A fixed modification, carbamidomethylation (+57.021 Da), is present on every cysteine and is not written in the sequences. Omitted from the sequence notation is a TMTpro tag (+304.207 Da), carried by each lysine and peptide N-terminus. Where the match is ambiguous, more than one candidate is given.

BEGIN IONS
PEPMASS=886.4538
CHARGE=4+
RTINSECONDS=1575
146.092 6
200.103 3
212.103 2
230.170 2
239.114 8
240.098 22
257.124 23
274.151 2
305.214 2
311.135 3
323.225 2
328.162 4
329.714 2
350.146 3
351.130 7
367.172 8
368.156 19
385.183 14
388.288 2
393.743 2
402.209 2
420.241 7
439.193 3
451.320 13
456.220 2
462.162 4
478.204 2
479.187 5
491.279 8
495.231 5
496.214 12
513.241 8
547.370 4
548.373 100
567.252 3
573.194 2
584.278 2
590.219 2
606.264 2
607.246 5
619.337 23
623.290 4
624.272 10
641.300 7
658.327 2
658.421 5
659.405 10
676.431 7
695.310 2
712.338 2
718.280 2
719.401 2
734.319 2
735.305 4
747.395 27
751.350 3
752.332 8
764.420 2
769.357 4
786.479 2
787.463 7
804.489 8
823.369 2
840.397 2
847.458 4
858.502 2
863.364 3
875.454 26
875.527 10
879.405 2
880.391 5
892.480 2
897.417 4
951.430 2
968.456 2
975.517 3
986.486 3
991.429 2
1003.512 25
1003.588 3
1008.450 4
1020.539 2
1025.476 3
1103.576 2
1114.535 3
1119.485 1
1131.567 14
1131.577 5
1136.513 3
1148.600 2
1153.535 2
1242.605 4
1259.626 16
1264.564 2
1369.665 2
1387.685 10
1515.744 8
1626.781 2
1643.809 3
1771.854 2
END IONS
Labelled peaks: {"200.103": "int. AQ", "257.124": "int. QQ", "305.214": "cleaved tag", "328.162": "int. AQQ", "385.183": "int. QQQ", "420.241": "b1", "451.320": "y1", "456.220": "int. AQQQ", "491.279": "b2", "513.241": "int. QQQQ", "548.373": "y2", "619.337": "b3", "658.421": "y3-H2O", "659.405": "y3-NH3", "676.431": "y3", "719.401": "a4", "747.395": "b4", "786.479": "y4-H2O", "787.463": "y4-NH3", "804.489": "y4", "847.458": "a5", "858.502": "y5-NH3", "875.454": "b5", "875.527": "y5", "975.517": "a6", "986.486": "b6-NH3", "1003.512": "b6", "1003.588": "y6", "1103.576": "a7", "1114.535": "b7-NH3", "1131.567": "b7", "1242.605": "b8-NH3", "1259.626": "b8", "1387.685": "b9", "1515.744": "b10", "1626.781": "b11-NH3", "1643.809": "b11", "1771.854": "b12"}
Potential peptides: {"DAQQQQQQQQQQQQQQQQQAQQPK": "almost certain"}
Modifications: only the fixed ones | Chemical formula: C132[13C]14H238N46[15N]4O52 | Monoisotopic mass: 3541.7867 Da | Precursor mass error: -0.2 ppm | Matched intensity: 63% | Precursor neutral mass: 3541.786 Da | Order not fixed by the main ion series: none

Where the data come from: Taxonomy: Rattus norvegicus. Experimental condition: material: hippocampus; time: young adult (8 weeks old at start); tmt mix: ethanol gavage and water gavage rats; fraction: 16. The peptides come from proteins digested with trypsin. The peptides were measured on Q Exactive HF.